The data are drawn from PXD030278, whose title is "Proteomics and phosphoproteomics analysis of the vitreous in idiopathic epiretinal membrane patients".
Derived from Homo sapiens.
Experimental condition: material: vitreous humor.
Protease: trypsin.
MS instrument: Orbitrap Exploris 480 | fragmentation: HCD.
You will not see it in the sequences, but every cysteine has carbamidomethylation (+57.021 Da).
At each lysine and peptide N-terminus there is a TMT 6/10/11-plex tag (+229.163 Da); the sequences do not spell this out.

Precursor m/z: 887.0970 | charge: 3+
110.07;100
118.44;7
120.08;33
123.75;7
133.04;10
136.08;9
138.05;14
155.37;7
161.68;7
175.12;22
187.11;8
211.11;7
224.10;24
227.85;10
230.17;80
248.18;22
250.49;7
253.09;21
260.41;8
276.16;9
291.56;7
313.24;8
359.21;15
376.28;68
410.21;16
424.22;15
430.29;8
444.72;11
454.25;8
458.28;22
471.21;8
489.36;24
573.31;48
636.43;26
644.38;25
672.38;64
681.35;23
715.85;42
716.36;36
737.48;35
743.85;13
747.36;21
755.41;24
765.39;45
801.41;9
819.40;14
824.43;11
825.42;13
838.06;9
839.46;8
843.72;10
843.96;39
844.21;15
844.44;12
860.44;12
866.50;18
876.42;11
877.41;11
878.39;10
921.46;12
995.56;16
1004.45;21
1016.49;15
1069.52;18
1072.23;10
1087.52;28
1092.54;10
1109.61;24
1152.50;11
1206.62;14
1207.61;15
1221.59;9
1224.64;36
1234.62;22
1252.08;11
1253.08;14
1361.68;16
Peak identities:
- y1 +K, 376.28
- y2 +L, 489.36
- y3 +F, 636.43
- y4 +T, 737.48
- y5 +E, 866.50
- y6 +E, 995.56
- y7 +N, 1109.61
- y8 +D, 1224.64
- y9 +H, 1361.68
- y9++, 681.35
- b1 +E, 359.21
- b2 +V, 458.28
- b3 +D, 573.31
- b4 +V, 672.38
- b5 +M[+15.9949], 819.40
- y8-H2O, 1206.62
- y8-NH3, 1207.61
- b5-CH4SO, 755.41
- b5-H2O, 801.41
- b7-CH4SO, 1016.49
- b8-CH4SO, 1087.52
- a2, 430.29
- a4, 644.38
- int. HD, 253.09
- imm(H), 110.07
- imm(F), 120.08
- imm(C(cam)), 133.04
- intact tag, 230.17
Peptide call: EVDVM[+15.9949]CTAFHDNEETFLK
Chance of being right: 99%
Modifications: oxidation on M5 | Formula: C110[13C]8H181N25[15N]2O38S2 | Theoretical neutral mass: 2658.2711 Da | Precursor mass error: -0.7 ppm | Intensity explained: 54% | Cleavages seen: 14 of 17 | Source protein: Albumin (ALB, P02768) | Location: 143-160 | Organism: Homo sapiens | Precursor neutral mass: 2658.269 Da | Peptide ends: one end was not made by the enzyme